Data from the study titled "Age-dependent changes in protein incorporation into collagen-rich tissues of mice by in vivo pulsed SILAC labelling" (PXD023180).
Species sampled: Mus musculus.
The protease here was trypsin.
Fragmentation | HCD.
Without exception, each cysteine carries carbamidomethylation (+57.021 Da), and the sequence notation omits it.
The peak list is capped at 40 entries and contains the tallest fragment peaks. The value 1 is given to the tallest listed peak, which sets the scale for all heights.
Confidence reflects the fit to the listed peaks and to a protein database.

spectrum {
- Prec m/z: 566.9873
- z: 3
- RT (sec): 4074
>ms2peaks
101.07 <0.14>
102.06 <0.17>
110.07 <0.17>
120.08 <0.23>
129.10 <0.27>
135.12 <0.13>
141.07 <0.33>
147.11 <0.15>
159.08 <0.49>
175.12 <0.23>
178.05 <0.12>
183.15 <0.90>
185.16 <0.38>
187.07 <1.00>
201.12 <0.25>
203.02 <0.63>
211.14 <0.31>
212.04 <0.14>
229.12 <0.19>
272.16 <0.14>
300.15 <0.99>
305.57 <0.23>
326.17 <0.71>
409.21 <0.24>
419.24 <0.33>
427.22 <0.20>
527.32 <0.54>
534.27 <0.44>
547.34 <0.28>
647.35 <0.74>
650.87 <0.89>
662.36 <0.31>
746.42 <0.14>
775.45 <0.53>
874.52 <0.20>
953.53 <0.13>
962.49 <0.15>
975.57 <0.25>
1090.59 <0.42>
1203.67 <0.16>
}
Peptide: no confident match
Neutral mass: 1697.940 Da